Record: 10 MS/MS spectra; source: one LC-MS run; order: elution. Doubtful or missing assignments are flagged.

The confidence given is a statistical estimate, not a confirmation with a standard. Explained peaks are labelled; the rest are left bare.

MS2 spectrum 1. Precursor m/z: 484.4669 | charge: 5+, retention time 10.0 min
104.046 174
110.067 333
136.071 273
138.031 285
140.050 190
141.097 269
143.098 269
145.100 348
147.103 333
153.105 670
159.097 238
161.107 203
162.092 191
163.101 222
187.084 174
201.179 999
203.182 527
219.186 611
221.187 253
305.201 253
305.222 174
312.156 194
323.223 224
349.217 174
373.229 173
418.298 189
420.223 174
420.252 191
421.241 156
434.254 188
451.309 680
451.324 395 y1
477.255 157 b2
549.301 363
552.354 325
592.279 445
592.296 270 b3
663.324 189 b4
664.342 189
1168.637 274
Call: (itraq8)-DGDAMQVDSPVDK(itraq8)K(itraq8) isolated at M+1
Posterior probability: 0.20
Other contenders: (itraq8)-DGDAMQ(deam)VDSPVDK(itraq8)K(itraq8) - 0.10; something else - 0.70
The 1 Da shift has two readings: isotope or deamidation.
Observed mass: 2417.298 Da (M+1 peak)

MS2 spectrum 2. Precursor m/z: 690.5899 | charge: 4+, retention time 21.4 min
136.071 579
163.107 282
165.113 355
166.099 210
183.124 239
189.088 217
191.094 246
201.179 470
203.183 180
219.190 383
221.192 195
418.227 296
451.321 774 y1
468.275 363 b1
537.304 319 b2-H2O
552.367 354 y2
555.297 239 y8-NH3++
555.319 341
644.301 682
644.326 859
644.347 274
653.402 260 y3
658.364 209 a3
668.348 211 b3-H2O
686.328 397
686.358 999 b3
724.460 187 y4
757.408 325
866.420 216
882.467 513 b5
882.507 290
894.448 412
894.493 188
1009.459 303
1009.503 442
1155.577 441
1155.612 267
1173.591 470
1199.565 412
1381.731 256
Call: (itraq8)-YSMPVYENDDNSSIDATTK(itraq8) isolated at M+1
Posterior probability: 0.35
Other contenders: (itraq8)-YSMPVYEN(deam)DDNSSIDATTK(itraq8) - 0.30; (itraq8)-YSMPVYENDDN(deam)SSIDATTK(itraq8) - 0.25
The 1 Da shift has two readings: isotope or deamidation.
Observed mass: 2758.330 Da (M+1 peak)

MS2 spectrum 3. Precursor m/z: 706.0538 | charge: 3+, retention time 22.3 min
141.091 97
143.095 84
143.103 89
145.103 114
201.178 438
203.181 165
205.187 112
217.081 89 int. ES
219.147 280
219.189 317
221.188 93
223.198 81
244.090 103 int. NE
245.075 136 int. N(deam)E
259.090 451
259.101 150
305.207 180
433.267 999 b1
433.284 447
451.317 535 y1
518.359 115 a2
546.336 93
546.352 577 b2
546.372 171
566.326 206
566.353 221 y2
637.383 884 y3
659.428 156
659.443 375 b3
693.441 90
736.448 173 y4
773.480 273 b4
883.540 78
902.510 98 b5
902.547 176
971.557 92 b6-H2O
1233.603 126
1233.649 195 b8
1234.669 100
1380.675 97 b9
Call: (itraq8)-QLLNESN(deam)EFVADK(itraq8)
Posterior probability: 0.90
Other contenders: (itraq8)-QLLNESNEFVADK(itraq8) isolated at M+1 - 0.05
The 1 Da shift has two readings: isotope or deamidation.
Theoretical neutral mass: 2115.1309 Da
Precursor error: +4.1 ppm
Bond coverage: 10 of 12
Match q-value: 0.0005
Observed mass: 2115.140 Da

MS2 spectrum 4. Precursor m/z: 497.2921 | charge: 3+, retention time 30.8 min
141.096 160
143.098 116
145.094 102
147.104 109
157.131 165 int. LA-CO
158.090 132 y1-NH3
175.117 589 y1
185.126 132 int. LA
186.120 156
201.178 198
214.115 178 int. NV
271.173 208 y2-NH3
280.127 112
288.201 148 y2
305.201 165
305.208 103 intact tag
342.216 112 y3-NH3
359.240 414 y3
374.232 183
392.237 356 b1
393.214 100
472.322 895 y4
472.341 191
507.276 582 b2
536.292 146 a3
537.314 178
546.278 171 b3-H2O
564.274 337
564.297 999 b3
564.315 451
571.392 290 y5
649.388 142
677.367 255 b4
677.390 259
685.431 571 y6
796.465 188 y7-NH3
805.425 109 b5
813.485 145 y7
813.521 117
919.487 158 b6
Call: (itraq8)-SN(deam)GLQNVLALR
Posterior probability: 0.99
Other contenders: none close
Theoretical neutral mass: 1488.8567 Da
Precursor error: -1.5 ppm
Bond coverage: 10 of 10
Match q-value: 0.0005
Observed mass: 1488.854 Da

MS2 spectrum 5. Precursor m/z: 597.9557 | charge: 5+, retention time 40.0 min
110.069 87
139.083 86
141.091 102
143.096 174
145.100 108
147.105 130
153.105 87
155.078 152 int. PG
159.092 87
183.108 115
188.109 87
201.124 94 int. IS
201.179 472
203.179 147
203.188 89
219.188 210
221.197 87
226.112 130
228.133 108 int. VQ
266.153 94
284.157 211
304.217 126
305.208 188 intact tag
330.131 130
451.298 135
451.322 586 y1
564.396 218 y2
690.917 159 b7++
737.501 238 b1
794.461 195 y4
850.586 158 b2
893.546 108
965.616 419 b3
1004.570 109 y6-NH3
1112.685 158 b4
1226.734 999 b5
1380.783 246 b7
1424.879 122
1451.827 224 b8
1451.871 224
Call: (itraq8)-K(itraq8)LDFNPGAISTIVQVN(deam)DLK(itraq8)
Posterior probability: 0.80
Other contenders: (itraq8)-K(itraq8)LDFNPGAISTIVQVNDLK(itraq8) isolated at M+1 - 0.10; something else - 0.10
The 1 Da shift has two readings: isotope or deamidation.
Observed mass: 2984.742 Da

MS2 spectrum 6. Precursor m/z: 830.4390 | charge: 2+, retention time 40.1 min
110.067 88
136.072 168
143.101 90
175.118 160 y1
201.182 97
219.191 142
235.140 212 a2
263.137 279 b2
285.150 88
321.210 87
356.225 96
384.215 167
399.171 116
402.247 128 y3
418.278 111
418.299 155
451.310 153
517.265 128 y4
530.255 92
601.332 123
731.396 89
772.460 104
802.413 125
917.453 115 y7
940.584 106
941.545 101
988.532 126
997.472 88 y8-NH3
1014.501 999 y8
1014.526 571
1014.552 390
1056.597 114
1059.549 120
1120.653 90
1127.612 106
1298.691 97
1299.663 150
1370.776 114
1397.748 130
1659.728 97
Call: VYVGNLPWDVDNIR
Posterior probability: 0.85
Other contenders: something else - 0.15
Theoretical neutral mass: 1658.8417 Da
Precursor error: +13.1 ppm
Bond coverage: 6 of 13
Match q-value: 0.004
Observed mass: 1658.863 Da

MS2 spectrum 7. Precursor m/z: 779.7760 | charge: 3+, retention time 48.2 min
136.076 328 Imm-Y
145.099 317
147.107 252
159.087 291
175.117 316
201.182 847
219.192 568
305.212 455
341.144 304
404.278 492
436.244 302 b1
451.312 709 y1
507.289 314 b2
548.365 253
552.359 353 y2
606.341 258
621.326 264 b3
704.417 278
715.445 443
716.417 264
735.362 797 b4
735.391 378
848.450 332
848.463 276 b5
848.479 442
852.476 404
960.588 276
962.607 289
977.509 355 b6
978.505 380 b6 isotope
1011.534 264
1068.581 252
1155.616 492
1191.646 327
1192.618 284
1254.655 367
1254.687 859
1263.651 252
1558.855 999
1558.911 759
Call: (itraq8)-MANNLEVDALFVYTK(itraq8) isolated at M+1
Posterior probability: 0.99
Other contenders: none close
Theoretical neutral mass: 2335.2707 Da
Bond coverage: 8 of 14
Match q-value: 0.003
Observed mass: 2336.306 Da (M+1 peak)

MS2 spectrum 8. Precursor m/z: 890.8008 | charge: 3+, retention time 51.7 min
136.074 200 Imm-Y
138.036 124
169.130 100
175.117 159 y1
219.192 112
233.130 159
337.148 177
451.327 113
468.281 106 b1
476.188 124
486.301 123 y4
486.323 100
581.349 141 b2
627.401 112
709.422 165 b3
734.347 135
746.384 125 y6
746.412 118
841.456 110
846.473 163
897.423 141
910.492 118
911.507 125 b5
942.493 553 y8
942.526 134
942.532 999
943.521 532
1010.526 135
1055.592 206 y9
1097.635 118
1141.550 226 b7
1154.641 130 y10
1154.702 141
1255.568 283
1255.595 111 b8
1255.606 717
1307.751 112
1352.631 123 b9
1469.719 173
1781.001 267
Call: (itraq8)-YLQMADDNPYVIPVMEPTLR isolated at M+1
Posterior probability: 0.99
Other contenders: none close
Theoretical neutral mass: 2668.3548 Da
Bond coverage: 13 of 19
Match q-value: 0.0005
Observed mass: 2669.381 Da (M+1 peak)

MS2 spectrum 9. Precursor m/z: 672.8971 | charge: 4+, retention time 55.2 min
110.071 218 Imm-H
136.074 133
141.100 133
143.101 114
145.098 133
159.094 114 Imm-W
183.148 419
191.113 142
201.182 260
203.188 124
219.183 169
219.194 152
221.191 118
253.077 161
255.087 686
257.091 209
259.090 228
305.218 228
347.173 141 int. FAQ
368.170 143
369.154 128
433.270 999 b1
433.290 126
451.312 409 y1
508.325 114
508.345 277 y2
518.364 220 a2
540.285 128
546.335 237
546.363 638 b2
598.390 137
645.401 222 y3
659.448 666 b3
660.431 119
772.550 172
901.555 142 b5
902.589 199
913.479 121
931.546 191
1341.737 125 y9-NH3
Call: (itraq8)-QILIEPIFAQWIQSAHGK(itraq8) isolated at M+1
Posterior probability: 0.85
Other contenders: something else - 0.15
Theoretical neutral mass: 2686.5420 Da
Bond coverage: 7 of 17
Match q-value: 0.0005
Observed mass: 2687.559 Da (M+1 peak)

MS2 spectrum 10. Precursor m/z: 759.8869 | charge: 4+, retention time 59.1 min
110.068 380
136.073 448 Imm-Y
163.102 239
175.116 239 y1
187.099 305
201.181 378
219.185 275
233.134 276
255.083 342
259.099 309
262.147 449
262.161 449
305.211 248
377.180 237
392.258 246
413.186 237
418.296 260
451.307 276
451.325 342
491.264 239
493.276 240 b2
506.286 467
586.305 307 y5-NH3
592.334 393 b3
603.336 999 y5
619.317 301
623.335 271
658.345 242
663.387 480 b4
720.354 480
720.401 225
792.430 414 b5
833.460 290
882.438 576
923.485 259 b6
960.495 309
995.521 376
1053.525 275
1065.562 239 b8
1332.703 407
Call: (itraq8)-MGVAEMAAYGTVVNSFEELEPPYAR isolated at M+1
Posterior probability: 0.80
Other contenders: (itraq8)-MGVAEMAAYGTVVN(deam)SFEELEPPYAR - 0.10; something else - 0.10
The 1 Da shift has two readings: isotope or deamidation.
Observed mass: 3035.518 Da (M+1 peak)

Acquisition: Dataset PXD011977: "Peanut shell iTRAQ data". Sample: Arachis hypogaea. Conditions of this sample: run type: fraction series; material: shell; extract: high-pH reversed-phase peptide fraction; itraq channels: mixed treatment conditions. The proteins were cleaved with trypsin. Mass spectrometer used: TripleTOF 5600.